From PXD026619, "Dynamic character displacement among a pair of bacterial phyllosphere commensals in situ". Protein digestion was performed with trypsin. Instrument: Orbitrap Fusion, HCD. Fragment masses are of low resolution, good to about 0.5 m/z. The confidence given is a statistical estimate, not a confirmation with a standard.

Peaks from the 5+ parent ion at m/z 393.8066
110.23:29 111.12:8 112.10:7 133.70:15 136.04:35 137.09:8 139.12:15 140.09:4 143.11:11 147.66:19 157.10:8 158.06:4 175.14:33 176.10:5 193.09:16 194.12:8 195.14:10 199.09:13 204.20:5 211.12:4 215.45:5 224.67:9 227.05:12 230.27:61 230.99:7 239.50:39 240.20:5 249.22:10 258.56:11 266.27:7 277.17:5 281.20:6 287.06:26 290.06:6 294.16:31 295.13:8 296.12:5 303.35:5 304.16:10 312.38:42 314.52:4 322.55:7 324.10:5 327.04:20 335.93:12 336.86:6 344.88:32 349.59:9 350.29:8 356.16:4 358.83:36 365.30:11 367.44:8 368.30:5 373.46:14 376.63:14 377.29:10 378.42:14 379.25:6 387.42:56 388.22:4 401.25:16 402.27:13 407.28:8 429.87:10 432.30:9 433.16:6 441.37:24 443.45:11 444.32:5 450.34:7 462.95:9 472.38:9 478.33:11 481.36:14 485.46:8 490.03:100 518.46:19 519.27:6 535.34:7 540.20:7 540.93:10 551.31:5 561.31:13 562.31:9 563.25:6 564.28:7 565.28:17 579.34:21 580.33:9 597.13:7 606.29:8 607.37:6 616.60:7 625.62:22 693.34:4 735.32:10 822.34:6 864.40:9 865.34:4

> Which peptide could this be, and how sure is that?
1. RHLATHGLTPEEYRER, probability 99%

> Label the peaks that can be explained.
| m/z | ion |
|---|---|
| 175.14 | y1 +R |
| 304.16 | y2 +E |
| 312.38 | y4++ +YR |
| 441.37 | y6++ +EE |
| 490.03 | y7++ +P |
| 625.62 | y10++ +GLT |
| 294.16 | b2 +RH |
| 147.66 | b2++ |
| 407.28 | b3 +L |
| 478.33 | b4 +A |
| 239.50 | b4++ |
| 579.34 | b5 +T |
| 358.83 | b6++ +H |
| 387.42 | b7++ +G |
| 864.40 | y6-NH3 |
| 277.17 | b2-NH3 |
| 561.31 | b5-H2O |
| 266.27 | a2 |
| 735.32 | y5-NH3 or y12-H2O++ |
| 110.23 | immonium H |
| 136.04 | immonium Y |
| 580.33 | b5 iso1 |
| 865.34 | y6-NH3 iso1 |

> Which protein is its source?
Transcriptional regulator (SB4_10570, A0A147ITB6, Sphingomonas sanguinis), residues 94 to 109 (not unique: other genes encoding it, 2).

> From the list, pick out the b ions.
b2, b3, b4, b5, b6 and b7.

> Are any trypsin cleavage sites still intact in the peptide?
n = 2; after R1 and R14.

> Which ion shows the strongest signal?
m/z: 490.03 | Ion: y7++ | Description: the last 7 residues (PEEYRER), charge 2+